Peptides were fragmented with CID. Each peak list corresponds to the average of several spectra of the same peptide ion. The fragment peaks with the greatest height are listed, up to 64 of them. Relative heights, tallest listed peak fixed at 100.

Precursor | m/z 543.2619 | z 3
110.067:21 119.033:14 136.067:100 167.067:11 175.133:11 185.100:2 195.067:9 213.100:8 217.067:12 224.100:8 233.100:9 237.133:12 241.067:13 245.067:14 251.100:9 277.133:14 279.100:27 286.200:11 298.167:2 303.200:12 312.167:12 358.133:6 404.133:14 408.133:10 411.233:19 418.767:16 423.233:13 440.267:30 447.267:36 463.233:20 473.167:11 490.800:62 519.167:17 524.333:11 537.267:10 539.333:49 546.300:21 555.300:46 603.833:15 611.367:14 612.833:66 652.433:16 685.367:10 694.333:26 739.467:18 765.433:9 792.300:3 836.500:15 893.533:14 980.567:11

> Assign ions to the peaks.
440.267 [y3 +HRK], 539.333 [y4 +V], 652.433 [y5 +I], 739.467 [y6 +S], 836.500 [y7 +P], 418.767 [y7++], 893.533 [y8 +G], 447.267 [y8++], 980.567 [y9 +S], 490.800 [y9++], 555.300 [y10++ +E], 612.833 [y11++ +D], 694.333 [y12++ +Y], 463.233 [y12+++], 404.133 [b3 +Q(-17.03)EY], 519.167 [b4 +D], 423.233 [y3-NH3], 546.300 [y10-H2O++], 603.833 [y11-H2O++], 685.367 [y12-H2O++], 537.267 [prec-H2O+++], 237.133 [internal VH], 251.100 [internal YD-CO], 279.100 [internal YD], 408.133 [internal EYD]

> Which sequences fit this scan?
{"Q(-17.03)EYDESGPSIVHRK": 0.99}